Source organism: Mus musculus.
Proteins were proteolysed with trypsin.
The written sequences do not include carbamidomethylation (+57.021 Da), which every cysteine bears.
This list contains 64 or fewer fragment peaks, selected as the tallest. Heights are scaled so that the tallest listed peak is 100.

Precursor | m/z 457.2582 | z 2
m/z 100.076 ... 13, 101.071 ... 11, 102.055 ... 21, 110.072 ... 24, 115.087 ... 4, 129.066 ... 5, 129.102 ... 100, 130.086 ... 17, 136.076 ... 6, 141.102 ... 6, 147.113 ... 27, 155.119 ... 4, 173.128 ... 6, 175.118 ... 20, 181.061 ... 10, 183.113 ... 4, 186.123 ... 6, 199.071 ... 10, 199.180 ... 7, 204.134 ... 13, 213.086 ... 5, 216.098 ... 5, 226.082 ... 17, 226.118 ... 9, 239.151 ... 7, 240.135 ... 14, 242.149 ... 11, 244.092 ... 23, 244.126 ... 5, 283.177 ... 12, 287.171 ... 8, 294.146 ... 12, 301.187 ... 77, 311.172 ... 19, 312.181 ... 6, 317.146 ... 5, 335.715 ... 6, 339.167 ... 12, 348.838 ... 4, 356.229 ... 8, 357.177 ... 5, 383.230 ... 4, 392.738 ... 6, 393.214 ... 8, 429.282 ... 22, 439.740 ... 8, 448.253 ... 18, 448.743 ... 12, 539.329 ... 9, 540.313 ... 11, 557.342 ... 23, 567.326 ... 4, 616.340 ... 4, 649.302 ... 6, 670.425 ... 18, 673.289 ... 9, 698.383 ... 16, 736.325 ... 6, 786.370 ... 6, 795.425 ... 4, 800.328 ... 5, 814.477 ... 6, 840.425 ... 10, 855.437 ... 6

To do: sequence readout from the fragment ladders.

The precursor, m/z 457.2582 with charge state 2+, has neutral mass 912.502 Da.

Here is the y series, read from the C-terminus and starting from water plus a proton (19.018):
y1 147.113: +128.095 = K
y2 204.134: +57.021 = G
y3 301.187: +97.053 = P
y4 429.282: +128.095 = K
y5 557.342: +128.060 = Q
y6 670.425: +113.083 = L/I
Going from the last y ion to the whole peptide (MH+): 243.08 = possibly D + Q, or E + N, or G + W

b series (read from the N-terminus; start 1.007, a proton):
b2 244.092: +243.085 = possibly D + Q, or E + N, or G + W
b3 357.177: +113.085 = L/I

Putting the steps together: [243.085]LQKPGK. This is not a full sequence. Any L could be I.

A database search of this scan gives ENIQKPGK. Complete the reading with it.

243.085 = EN (calculated 243.086)
Total: 912.503 Da calculated, 912.502 Da from the precursor.

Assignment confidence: 99%
Peak assignments: imm Q = 101.071, a1 = 102.055, y1-18 = 129.102, y1-17 = 130.086, y1 = 147.113, y2-18 = 186.123, y2 = 204.134, a2 = 216.098, b2-18 = 226.082, int IQ = 242.149, b2 = 244.092, y3-18 = 283.177, y3 = 301.187, y6^2 = 335.715, b3-18 = 339.167, b3 = 357.177, y7^2 = 392.738, y4 = 429.282, precursor-18^2 = 448.253, precursor-17^2 = 448.743, y5-17 = 540.313, y5 = 557.342, y6 = 670.425